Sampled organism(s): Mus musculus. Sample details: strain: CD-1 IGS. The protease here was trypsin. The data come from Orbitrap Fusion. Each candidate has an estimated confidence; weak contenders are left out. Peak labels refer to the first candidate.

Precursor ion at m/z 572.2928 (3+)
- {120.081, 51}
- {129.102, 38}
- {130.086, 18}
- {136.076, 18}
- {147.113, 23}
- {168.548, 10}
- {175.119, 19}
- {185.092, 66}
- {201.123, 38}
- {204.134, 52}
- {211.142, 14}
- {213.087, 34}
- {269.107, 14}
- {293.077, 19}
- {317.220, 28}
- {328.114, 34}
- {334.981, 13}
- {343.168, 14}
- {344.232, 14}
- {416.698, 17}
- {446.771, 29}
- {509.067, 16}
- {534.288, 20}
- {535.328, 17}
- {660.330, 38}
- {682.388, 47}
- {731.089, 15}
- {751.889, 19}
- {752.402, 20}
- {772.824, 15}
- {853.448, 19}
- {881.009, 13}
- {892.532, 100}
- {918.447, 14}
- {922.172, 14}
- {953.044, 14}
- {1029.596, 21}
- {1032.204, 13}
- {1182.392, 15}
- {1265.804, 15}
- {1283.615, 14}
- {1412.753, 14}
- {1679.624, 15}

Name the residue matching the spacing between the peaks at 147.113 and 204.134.
Gap 57.021: glycine (G), residue mass 57.021.

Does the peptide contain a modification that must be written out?
No, nothing to report.

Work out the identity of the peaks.
- immonium F, 120.08
- y1-H2O, 129.10
- y1-NH3, 130.09
- y1, 147.11
- a2, 185.09
- y2, 204.13
- b2, 213.09
- int(MH), 269.11
- y3, 317.22
- b3, 328.11
- y8++, 446.77
- y5, 535.33
- y6, 682.39
- y13++, 751.89
- y8, 892.53
- y9, 1029.60

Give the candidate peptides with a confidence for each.
- DPDINMHPLFFALGK (confidence 99%)

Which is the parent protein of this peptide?
Acyl-CoA (8-3)-desaturase (Fads1, Q920L1), residues 232 to 246.

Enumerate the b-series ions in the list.
b2 and b3.

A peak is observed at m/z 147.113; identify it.
The signal at m/z 147.113 corresponds to y1, namely the last residue (K), charge 1+.

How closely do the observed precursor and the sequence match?
Theoretical m/z = 572.2922, thus error = +1.0 ppm.